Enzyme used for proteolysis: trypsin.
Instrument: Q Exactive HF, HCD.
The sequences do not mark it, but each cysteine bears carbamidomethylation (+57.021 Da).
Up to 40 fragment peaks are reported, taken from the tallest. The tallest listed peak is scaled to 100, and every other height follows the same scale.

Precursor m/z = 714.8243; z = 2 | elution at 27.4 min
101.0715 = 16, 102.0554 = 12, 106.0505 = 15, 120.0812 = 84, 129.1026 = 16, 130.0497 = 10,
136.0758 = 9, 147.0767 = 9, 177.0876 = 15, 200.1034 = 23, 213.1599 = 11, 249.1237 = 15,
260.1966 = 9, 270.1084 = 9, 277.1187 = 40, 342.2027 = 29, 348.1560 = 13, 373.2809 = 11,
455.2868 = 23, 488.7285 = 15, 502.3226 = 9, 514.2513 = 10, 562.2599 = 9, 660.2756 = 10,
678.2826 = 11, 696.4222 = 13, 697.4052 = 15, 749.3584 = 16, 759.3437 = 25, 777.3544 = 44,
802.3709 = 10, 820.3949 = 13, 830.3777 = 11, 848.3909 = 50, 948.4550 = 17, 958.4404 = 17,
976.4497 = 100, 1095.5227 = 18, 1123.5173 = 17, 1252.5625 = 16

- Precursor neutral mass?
  In daltons, 1427.634, from (m/z − 1.00728) × 2.

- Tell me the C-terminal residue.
  Serine (S)

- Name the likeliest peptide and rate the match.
  1) EGGRDYVAQFEAS	99%

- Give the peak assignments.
  101.0715 is immonium Q, 102.0554 is a1+, 106.0505 is y1+, 120.0812 is immonium F, 136.0758 is immonium Y, 177.0876 is y2+, 200.1034 is int. AQ, 249.1237 is int. FE-CO, 277.1187 is int. FE, 348.1560 is int. FEA, 488.7285 is b9++, 562.2599 is b10++, 660.2756 is b6-H2O+, 678.2826 is b6+, 749.3584 is a7+, 759.3437 is b7-H2O+, 777.3544 is b7+, 820.3949 is a8+, 830.3777 is b8-H2O+, 848.3909 is b8+, 948.4550 is a9+, 958.4404 is b9-H2O+, 976.4497 is b9+, 1095.5227 is a10+, 1123.5173 is b10+, 1252.5625 is b11+